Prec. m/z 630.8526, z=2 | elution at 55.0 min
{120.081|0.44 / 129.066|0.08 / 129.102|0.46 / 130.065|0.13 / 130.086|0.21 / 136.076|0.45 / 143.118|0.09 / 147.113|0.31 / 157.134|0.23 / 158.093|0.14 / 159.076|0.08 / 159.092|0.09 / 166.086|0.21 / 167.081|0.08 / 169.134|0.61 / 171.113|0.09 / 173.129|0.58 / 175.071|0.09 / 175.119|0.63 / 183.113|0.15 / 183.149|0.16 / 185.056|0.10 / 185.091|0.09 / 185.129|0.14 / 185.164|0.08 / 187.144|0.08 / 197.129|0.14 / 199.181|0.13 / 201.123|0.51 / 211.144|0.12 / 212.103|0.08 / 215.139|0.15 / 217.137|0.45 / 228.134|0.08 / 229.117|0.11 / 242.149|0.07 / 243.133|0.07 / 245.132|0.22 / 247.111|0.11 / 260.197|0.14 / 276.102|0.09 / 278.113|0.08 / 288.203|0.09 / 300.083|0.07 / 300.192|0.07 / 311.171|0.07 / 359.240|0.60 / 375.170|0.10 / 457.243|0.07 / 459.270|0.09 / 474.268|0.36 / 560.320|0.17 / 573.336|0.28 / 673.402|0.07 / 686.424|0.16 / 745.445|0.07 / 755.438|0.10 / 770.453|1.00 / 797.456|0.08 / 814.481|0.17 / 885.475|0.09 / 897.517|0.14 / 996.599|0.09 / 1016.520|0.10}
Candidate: SIVM(ox)QIVN(deam)ALR, confident, 99%
Calculated monoisotopic mass: 1259.6908 Da
Mass error: -0.1 ppm
Cleavages seen: 9 of 10
From protein: Serine/threonine-protein kinase tousled-like 1 (TLK1, Q9UKI8)
Location: 563-573
Taxon: Homo sapiens
Neutral mass: 1259.691 Da
Order not shown by the fragments: S1-I2
Fragment assignments: y1-NH3 (158.093); a2 (173.129); y1 (175.119); b2-H2O (183.113); b2 (201.123); y2 (288.203); b3 (300.192); y3 (359.240); internal VM(ox)Q (375.170); y4-NH3 (457.243); y4 (474.268); y5 (573.336); y6 (686.424); y7-NH3 (797.456); y7 (814.481); y8-CH4SO (897.517)

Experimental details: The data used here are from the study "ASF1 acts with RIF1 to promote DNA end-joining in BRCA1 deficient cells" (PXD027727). The material is from Homo sapiens. Sample details: strain: HEK293T; material: cells; genotype: overexpression of SFB-tagged ASF1B; treatment: bait: SFB-ASF1B; extract: tandem affinity purification. enzyme=trypsin. Data were collected with HCD fragmentation on Q Exactive HF.